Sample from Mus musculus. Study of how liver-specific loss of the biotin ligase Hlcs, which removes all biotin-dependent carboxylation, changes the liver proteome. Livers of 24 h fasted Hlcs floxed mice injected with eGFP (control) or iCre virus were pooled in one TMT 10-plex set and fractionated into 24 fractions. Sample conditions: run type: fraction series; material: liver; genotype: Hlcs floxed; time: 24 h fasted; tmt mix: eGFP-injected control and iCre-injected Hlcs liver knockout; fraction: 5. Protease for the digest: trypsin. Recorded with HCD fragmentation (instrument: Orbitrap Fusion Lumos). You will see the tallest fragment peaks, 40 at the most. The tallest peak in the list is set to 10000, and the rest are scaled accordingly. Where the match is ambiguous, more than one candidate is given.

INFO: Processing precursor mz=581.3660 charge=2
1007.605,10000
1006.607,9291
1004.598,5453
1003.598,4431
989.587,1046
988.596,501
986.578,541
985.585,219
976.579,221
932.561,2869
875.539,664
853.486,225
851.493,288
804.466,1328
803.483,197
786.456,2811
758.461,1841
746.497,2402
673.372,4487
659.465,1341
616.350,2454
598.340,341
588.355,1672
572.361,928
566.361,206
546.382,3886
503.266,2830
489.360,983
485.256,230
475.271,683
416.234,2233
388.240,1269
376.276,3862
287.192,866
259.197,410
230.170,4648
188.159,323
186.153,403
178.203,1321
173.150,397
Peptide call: [TMT6plex]-GESLGIK[TMT6plex]
Chance of being right: 0.99
Mods: a TMT 6/10/11-plex tag on the N-terminus and a TMT 6/10/11-plex tag on K7
Elemental formula: C46[13C]8H94N10[15N]2O15
Theoretical neutral mass: 1160.7171 Da
Error: +0.3 ppm
Matched intensity: 51%
Backbone bonds with an ion: 6 of 6
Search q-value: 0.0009
Source protein: Cysteine and glycine-rich protein 1 (Csrp1, P97315)
Taxon: Mus musculus
Measured neutral mass: 1160.717 Da
Annotation: {"cleaved tag": 230.170, "a1": 259.197, "b1": 287.192, "y1": 376.276, "a2": 388.240, "b2": 416.234, "a3": 475.271, "b3-H2O": 485.256, "y2": 489.360, "b3": 503.266, "y3": 546.382, "parent-H2O^2": 572.361, "a4": 588.355, "b4-H2O": 598.340, "b4": 616.350, "y4": 659.465, "b5": 673.372, "y5": 746.497, "a6": 758.461, "b6": 786.456, "y6": 875.539}